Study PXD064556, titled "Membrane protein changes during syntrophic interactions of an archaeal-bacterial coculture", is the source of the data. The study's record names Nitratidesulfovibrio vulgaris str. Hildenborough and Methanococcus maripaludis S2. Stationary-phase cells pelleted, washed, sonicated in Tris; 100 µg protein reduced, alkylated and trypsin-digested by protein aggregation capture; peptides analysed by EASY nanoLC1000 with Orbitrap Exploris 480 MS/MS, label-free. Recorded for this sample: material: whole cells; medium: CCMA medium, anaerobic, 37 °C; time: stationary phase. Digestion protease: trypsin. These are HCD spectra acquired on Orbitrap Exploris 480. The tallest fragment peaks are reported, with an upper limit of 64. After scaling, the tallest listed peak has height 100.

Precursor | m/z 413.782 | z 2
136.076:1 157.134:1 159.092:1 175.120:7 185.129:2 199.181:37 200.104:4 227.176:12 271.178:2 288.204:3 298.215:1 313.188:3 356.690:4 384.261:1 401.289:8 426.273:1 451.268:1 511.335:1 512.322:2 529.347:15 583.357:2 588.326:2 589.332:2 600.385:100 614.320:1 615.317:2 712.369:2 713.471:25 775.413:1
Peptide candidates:
1) LLAQILR (prob. 0.99)
Modifications: none; Formula: C38H71N11O9; Calculated mass: 825.5436 Da; Explained intensity: 93%; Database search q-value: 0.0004; Organism: Nitratidesulfovibrio vulgaris
Peak assignments:
136.076 1 ?
157.134 1 int LA-28
159.092 1 ?
175.120 7 y1
185.129 2 int LA
199.181 37 a2
200.104 4 int AQ
227.176 12 b2
271.178 2 y2-17
288.204 3 y2
298.215 1 b3
313.188 3 int LAQ
356.690 4 ?
384.261 1 y3-17
401.289 8 y3
426.273 1 b4
451.268 1 ?
511.335 1 y4-18
512.322 2 y4-17
529.347 15 y4
583.357 2 y5-17
588.326 2 ?
589.332 2 ?
600.385 100 y5
614.320 1 ?
615.317 2 ?
712.369 2 ?
713.471 25 y6
775.413 1 ?